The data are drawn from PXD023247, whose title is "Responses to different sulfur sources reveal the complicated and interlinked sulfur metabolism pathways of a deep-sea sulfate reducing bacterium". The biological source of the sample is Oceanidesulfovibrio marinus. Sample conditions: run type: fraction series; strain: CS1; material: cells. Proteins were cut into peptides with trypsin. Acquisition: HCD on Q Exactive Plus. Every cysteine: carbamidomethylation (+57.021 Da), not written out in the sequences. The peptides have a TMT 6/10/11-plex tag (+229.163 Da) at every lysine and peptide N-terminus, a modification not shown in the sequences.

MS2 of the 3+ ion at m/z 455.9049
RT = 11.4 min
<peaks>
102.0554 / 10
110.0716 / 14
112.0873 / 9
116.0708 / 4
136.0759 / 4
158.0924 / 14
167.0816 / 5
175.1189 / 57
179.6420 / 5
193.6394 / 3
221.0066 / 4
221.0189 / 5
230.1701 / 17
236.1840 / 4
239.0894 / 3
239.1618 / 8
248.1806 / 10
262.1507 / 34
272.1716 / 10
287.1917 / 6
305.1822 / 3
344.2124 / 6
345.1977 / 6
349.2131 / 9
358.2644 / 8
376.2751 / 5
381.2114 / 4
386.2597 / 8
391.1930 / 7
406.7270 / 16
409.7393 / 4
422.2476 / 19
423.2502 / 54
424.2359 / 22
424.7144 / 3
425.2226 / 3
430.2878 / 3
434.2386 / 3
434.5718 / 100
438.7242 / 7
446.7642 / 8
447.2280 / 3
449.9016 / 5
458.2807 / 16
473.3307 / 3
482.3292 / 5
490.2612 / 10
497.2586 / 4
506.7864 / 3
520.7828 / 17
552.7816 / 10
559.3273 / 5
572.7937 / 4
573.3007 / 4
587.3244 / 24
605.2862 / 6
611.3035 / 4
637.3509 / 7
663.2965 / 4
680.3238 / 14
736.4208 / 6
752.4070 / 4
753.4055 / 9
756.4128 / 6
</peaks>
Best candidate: RLM[+15.9949]DDVESR (0.99)
Modifications: oxidation on M3
Formula: C52[13C]4H97N16[15N]O20S
Calculated mass: 1364.6921 Da
Bonds covered: 6 of 8
Measured neutral mass: 1364.693 Da
Fragment matches: 102.0554 -> immonium E; 112.0873 -> immonium R-NH3; 158.0924 -> y1-NH3; 175.1189 -> y1; 193.6394 -> b1^2; 230.1701 -> cleaved tag; 262.1507 -> y2; 381.2114 -> b4^2; 391.1930 -> y3; 434.5718 -> precursor-CH4SO^3; 438.7242 -> b5^2; 449.9016 -> precursor-H2O^3; 482.3292 -> b2-NH3; 490.2612 -> y4; 552.7816 -> b7^2; 605.2862 -> y5